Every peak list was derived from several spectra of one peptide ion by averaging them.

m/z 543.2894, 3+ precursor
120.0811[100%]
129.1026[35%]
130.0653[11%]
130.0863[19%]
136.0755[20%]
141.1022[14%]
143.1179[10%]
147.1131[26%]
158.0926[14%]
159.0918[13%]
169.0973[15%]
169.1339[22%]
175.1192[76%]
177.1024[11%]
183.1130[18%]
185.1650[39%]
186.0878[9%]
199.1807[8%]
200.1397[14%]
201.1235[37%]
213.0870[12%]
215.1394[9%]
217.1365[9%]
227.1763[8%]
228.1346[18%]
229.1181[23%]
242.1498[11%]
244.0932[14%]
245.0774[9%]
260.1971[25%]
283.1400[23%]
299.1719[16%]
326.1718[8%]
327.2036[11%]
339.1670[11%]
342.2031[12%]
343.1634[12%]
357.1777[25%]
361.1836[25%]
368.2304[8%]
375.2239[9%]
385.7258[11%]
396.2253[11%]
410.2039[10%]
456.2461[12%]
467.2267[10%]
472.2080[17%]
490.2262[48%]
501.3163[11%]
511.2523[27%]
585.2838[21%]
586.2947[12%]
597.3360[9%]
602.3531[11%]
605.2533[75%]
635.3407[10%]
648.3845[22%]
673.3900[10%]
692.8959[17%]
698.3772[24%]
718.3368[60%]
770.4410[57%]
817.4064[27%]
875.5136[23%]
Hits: {"LDQVEILVLDEADR": "99%"}
Modified residues: none | Formula: C70H118N18O26 | Calculated mass: 1626.8465 Da | Protein: ATP-dependent RNA helicase RhlE (rhlE, P25888) | Location: 147-160 | Organism: Escherichia coli | Order not shown by the fragments: L1-D2, A12-D13
Ions assigned: {"y1": 175.1192, "y3": 361.1836, "y4": 490.2262, "y5": 605.2533, "y6": 718.3368, "y7": 817.4064, "b2": 229.1181, "b3": 357.1777, "b4": 456.2461, "b5": 585.2838, "b6": 698.3772, "y1-NH3": 158.0926, "b3-H2O": 339.1670, "a2": 201.1235, "int. VEI": 342.2031, "int. DQV": 343.1634, "int. DQVE": 472.2080, "b5+i": 586.2947}

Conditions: Organism(s): Escherichia coli. Peptide fragmentation: HCD.